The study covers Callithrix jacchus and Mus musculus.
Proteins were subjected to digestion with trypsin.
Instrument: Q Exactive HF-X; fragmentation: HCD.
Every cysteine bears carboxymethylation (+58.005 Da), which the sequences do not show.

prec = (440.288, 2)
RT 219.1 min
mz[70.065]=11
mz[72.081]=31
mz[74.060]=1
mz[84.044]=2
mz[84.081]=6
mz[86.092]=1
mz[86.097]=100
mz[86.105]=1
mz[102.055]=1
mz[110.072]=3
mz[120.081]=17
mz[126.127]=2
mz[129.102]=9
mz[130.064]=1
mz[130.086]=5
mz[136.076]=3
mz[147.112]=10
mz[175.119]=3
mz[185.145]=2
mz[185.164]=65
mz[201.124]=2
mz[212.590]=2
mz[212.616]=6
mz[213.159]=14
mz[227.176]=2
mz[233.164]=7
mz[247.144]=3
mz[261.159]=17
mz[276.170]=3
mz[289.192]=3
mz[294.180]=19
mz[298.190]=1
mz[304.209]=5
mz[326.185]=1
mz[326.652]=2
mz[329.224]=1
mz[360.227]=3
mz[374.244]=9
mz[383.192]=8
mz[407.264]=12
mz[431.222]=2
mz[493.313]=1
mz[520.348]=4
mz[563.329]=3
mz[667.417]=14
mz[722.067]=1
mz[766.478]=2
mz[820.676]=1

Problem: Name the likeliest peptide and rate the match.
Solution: LVFLLFK
Conf.: near certain

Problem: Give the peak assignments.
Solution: {"147.112": "y(1)", "294.180": "y(2)", "407.264": "y(3)", "520.348": "y(4)", "667.417": "y(5)", "766.478": "y(6)", "213.159": "b(2)", "360.227": "b(3)", "129.102": "y(1)-H2O", "130.086": "y(1)-NH3", "276.170": "y(2)-H2O", "185.164": "a(2)", "227.176": "int LL", "233.164": "int FL-CO", "247.144": "int VF", "261.159": "int FL", "374.244": "int FLL", "72.081": "Imm-V", "84.081": "Imm-K-NH3", "86.097": "Imm-L/I", "120.081": "Imm-F"}

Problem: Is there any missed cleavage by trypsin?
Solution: No.

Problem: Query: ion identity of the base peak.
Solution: The peak at m/z 86.097 is assigned to Imm-L/I, which represents the immonium ion of leucine or isoleucine.

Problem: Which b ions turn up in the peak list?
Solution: b2 and b3.